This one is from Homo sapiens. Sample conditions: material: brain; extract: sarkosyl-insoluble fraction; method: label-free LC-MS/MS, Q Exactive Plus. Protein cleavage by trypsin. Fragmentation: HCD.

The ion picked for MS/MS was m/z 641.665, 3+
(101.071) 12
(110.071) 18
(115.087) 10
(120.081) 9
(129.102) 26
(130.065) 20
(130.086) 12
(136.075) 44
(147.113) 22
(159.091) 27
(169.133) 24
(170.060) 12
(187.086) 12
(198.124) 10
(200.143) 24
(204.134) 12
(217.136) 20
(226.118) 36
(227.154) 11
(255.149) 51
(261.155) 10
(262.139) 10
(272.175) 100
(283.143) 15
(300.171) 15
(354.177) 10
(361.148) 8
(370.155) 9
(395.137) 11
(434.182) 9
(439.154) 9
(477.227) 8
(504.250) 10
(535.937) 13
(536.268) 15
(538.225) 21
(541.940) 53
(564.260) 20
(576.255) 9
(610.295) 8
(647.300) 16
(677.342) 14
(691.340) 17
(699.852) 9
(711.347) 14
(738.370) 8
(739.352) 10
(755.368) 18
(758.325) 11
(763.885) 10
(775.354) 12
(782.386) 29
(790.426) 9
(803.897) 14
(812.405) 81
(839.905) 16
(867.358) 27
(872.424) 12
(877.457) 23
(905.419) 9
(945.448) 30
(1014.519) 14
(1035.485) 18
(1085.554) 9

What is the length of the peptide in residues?
Its length is 17 residues.

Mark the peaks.
101.071: Q immonium, 110.071: H immonium, 129.102: y1-H2O+, 130.086: y1-NH3+, 147.113: y1+, 159.091: W immonium, 262.139: y2+, 272.175: a2+, 300.171: b2+, 354.177: PQQ internal, 477.227: y4+, 541.940: y15+++, 564.260: y5+, 610.295: PQQNAA internal, 677.342: y6+, 691.340: y13-NH3++, 699.852: y13++, 755.368: y14-NH3++, 763.885: y14++, 790.426: y7+, 803.897: y15-NH3++, 812.405: y15++, 877.457: y8+, 1014.519: y9+, 1085.554: y10+

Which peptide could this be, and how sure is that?
WLPQQNAAHSLLSTNDK
Posterior probability: 0.90
Another precursor seems to contribute: DHADVSNQLYAC(cam)YAIGK, charge 3, m/z 642.30; its peaks: 204.134: y2+, 439.154: b4+, 538.225: b5+, 711.347: y6+, 782.386: y7+, 867.358: b8+, 945.448: y8+